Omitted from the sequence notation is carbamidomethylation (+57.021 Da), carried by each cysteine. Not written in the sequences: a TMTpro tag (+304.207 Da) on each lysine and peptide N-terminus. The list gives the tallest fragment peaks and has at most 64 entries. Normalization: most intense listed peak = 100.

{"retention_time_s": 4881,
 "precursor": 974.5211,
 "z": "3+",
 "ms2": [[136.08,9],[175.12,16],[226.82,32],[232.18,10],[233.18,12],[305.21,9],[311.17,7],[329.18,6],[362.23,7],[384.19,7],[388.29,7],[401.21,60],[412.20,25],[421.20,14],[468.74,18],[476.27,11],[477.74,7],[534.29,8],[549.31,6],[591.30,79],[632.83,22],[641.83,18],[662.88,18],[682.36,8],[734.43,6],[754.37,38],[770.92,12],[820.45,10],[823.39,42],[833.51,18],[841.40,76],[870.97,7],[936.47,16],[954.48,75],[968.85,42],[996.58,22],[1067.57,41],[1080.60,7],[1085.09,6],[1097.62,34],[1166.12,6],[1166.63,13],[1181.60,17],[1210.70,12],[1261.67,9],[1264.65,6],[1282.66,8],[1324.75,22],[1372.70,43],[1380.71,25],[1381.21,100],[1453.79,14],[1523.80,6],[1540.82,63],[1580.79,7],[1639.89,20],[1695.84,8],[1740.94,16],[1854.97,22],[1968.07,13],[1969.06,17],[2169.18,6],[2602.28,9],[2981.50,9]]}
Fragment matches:
175.12 y1+
401.21 y3+
833.51 y4+
996.58 y5+
1097.62 y6+
549.31 y6++
1210.70 y7+
1324.75 y8+
662.88 y8++
1453.79 y9+
1540.82 y10+
770.92 y10++
1639.89 y11+
820.45 y11++
1740.94 y12+
870.97 y12++
1854.97 y13+
1968.07 y14+
1166.12 y17++
362.23 b1+
476.27 b2+
591.30 b3+
754.37 b4+
841.40 b5+
954.48 b6+
1067.57 b7+
1181.60 b8+
1282.66 b9+
384.19 y3-NH3+
1080.60 y6-NH3+
1523.80 y10-NH3+
823.39 b5-H2O+
936.47 b6-H2O+
1264.65 b9-H2O+
968.85 prec-NH3+++
311.17 int LNT-H2O
329.18 int LNT
136.08 imm Y
305.21 cleaved tag
1166.63 y17++ iso1
1969.06 y14+ iso1
ID: GNDYSILNTVSENLTYKPER (confidence 99%)
Molecular formula: C116[13C]14H207N29[15N]4O42
Calculated monoisotopic mass: 2920.5427 Da
Error: -0.4 ppm
Explained intensity: 69%
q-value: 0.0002
Order not shown by the fragments: P18-E19

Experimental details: Proteins were cut into peptides with trypsin. Instrument of acquisition: Orbitrap Fusion Lumos.